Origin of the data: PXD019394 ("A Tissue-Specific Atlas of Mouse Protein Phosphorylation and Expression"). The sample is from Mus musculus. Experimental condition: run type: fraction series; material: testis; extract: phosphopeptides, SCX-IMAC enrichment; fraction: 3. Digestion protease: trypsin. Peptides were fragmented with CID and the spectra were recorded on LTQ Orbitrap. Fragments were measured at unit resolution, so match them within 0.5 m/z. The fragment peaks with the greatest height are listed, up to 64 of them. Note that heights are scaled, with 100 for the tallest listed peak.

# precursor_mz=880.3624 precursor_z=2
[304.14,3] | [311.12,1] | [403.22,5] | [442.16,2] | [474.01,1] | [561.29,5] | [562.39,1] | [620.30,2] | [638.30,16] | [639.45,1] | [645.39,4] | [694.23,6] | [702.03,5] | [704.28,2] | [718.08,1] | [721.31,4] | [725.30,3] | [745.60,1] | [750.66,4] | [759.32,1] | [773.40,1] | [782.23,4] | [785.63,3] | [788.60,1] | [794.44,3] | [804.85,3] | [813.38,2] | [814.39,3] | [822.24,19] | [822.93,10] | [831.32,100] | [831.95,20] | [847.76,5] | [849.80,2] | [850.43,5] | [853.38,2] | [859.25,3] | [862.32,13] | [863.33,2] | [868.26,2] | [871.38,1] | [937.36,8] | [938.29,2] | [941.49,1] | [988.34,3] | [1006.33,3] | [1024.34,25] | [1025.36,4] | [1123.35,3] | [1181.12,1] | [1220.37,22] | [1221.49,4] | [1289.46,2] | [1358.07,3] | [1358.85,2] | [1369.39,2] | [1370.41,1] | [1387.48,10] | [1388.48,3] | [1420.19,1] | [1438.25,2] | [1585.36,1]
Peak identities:
- y2, 304.14
- y3, 403.22
- b5-H3PO4, 442.16
- y5, 561.29
- y5 M+1, 562.39
- b7-H3PO4, 638.30
- b7-H3PO4 M+1, 639.45
- y12-H3PO4(2+), 645.39
- y12(2+), 694.23
- y13-H3PO4(2+), 702.03
- y6, 721.31
- b8-H3PO4, 725.30
- y14(2+), 794.44
- y15(2+), 822.93
- prec-H3PO4(2+), 831.32
- y7, 850.43
- y8, 937.36
- y8 M+1, 938.29
- b10-H3PO4, 941.49
- y9-H2O, 1006.33
- y9, 1024.34
- y9 M+1, 1025.36
- y10, 1123.35
- y11, 1220.37
- y11 M+1, 1221.49
- y12-H3PO4, 1289.46
- y12, 1387.48
- y12 M+1, 1388.48
Sequence: DGSIS[Phospho]PVSSEC[Carbamidomethyl]SAVER
How sure: very strong
Chemical formula: C66H111N20O32PS
Theoretical neutral mass: 1758.7132 Da
Explained intensity: 69%
Bonds covered: 12 of 15
Organism: Mus musculus
Measured neutral mass: 1758.710 Da
Residues whose order the peaks leave open: S3-I4, S12-A13, E15-R16